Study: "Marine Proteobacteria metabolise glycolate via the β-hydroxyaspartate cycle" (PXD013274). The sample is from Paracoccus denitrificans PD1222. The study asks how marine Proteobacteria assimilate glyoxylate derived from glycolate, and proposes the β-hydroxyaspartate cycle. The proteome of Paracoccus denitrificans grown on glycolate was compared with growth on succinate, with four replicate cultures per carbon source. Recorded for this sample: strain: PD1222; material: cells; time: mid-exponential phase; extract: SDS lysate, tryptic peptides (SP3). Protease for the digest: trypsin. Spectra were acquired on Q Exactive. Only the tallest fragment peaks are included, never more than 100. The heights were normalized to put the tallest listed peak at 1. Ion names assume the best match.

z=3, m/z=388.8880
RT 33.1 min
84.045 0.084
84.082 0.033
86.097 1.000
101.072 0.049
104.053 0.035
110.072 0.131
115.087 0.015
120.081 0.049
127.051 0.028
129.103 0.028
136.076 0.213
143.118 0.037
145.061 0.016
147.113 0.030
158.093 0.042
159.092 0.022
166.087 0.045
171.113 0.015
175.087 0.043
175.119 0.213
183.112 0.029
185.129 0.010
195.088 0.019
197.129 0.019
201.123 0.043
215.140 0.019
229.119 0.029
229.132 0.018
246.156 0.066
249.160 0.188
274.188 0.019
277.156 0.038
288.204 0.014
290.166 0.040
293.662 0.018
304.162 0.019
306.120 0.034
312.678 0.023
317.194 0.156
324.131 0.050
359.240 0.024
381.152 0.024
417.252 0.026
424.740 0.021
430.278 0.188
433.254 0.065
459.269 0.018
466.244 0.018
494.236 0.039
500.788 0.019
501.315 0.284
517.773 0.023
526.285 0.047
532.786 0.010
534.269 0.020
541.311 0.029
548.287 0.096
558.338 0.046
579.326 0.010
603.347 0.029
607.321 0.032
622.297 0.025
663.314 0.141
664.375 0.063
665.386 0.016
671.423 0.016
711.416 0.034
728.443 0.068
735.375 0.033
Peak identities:
175.119	y1 +R
246.156	y2 +A
317.194	y3 +A
430.278	y4 +L
558.338	y5 +Q
671.423	y6 +L
728.443	y7 +G
433.254	y8^2 +H
526.285	y10^2 +GE
171.113	b2 +LG
494.236	b5 +EHG
607.321	b6 +L
304.162	b6^2
735.375	b7 +Q
158.093	y1-17
229.132	y2-17
541.311	y5-17
711.416	y7-17
517.773	y10-17^2
143.118	a2
466.244	a5
579.326	a6
185.129	int LA
195.088	int HG
306.120	int GEH-18
324.131	int GEH
381.152	int GEHG
84.045	imm E-18
86.097	imm L/I
101.072	imm Q
110.072	imm H
Leading candidate: LGEHGLQLAAR, confident, 99%
PTMs: none
Elemental formula: C50H85N17O15
Theoretical neutral mass: 1163.6411 Da
Error: +0.9 ppm
Explained intensity: 59%
Backbone bonds with an ion: 10 of 10
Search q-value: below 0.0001
Taxon: Paracoccus denitrificans